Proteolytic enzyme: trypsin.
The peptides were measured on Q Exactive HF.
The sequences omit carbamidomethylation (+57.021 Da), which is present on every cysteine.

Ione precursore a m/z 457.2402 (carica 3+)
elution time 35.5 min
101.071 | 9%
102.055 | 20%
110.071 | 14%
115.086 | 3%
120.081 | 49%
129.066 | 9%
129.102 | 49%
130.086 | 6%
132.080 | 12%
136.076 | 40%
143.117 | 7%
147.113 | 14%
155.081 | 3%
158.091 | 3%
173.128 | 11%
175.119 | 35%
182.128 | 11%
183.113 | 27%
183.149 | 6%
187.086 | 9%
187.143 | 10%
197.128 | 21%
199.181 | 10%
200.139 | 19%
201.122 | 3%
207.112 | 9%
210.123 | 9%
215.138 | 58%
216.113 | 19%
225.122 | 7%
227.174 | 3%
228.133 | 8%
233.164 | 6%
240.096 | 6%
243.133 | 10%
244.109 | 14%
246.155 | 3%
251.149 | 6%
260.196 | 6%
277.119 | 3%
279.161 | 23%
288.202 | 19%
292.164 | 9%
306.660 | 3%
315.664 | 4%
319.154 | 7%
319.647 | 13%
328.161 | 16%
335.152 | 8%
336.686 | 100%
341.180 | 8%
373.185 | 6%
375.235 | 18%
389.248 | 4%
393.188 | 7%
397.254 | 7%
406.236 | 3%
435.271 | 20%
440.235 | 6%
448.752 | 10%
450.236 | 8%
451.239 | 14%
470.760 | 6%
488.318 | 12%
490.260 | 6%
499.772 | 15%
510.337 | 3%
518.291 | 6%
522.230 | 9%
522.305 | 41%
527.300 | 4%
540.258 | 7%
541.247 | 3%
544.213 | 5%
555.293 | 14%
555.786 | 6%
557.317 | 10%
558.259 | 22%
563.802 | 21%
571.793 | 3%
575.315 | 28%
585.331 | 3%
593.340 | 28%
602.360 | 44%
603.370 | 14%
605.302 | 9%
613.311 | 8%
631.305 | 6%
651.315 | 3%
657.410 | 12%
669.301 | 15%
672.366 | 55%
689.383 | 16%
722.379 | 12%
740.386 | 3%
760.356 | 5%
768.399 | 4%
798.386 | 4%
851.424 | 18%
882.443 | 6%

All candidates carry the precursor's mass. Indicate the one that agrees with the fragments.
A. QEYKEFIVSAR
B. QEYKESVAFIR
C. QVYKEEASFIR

C, that is, QVYKEEASFIR. The number of matched b and y ions is 2 for A, 3 for B and 10 for C.

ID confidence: near certain
Peak identities: 175.119 -> y_1 | 288.202 -> y_2 | 435.271 -> y_3 | 522.305 -> y_4 | 593.340 -> y_5 | 722.379 -> y_6 | 851.424 -> y_7 | 490.260 -> y_8^2 | 571.793 -> y_9^2 | 228.133 -> b_2 | 158.091 -> y_1-17 | 210.123 -> b_2-18 | 373.185 -> b_3-18 | 631.305 -> b_5-17 | 315.664 -> b_5-18^2 | 760.356 -> b_6-17 | 101.071 -> a_1 | 200.139 -> a_2 | 451.239 -> precursor-18^3 | 102.055 -> Imm-E | 120.081 -> Imm-F | 136.076 -> Imm-Y